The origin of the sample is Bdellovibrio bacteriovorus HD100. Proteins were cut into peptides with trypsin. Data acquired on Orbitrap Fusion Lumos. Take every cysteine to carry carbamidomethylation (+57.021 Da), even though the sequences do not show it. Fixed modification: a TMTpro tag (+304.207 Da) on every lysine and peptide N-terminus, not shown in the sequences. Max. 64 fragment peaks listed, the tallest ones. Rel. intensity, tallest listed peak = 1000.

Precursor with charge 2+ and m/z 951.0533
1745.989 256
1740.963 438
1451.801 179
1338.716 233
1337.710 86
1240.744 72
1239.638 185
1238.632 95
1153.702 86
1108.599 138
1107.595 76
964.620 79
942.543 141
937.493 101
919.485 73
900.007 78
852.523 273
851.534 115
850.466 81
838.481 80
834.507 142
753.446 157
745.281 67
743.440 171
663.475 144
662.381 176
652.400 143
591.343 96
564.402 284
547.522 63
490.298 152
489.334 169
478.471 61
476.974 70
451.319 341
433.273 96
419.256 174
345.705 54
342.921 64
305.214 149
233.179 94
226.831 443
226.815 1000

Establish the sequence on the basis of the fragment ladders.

The precursor ion at m/z 951.0533 carries charge 2+, so its neutral mass is 1900.092 Da.

Here is the y series, read from the C-terminus and starting from water plus a proton (19.018):
y1 451.319: +432.301 = K(+304.21)
y2 564.402: +113.083 = L/I
y3 663.475: +99.073 = V
y5 851.534: +188.059 = a gap that may be G + M (this step gives no order)
y6 964.620: +113.086 = L/I
MH+ - last y ion: 936.48 = a gap, left open

From a start of one proton (1.007), the b ions read from the N-terminal end:
b1 419.256: +418.249 = N with the terminal +304.21
b2 490.298: +71.042 = A
b3 591.343: +101.045 = T
b4 662.381: +71.038 = A
b6 850.466: +188.085 = a gap that may be S + T (this step gives no order)
b7 937.493: +87.027 = S
b9 1107.595: +170.102 = a gap that may be A + V, or G + L/I (this step gives no order)
b10 1238.632: +131.037 = M
b11 1337.710: +99.078 = V
Subtract the last b ion from the whole peptide (MH+, less water): 545.38 = a gap that may be K(+304.21) + L/I (this step gives no order)

b 1107.595 plus y 851.534 differs from the neutral mass plus two protons by 57.02 = G

Partial sequence: NATA<188.085>SLGMVLK. Each L may be isoleucine.

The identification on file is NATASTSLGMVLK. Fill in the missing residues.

188.085 = ST (calculated 188.080)
Total: 1900.095 Da calculated, 1900.092 Da from the precursor.

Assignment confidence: very strong, 99%
Assignments: {"305.214": "whole tag", "419.256": "b1", "451.319": "y1", "490.298": "b2", "564.402": "y2", "591.343": "b3", "662.381": "b4", "663.475": "y3", "834.507": "y5-NH3", "850.466": "b6", "851.534": "y5", "919.485": "b7-H2O", "937.493": "b7", "942.543": "precursor-NH3++", "964.620": "y6", "1107.595": "b9", "1238.632": "b10", "1337.710": "b11"}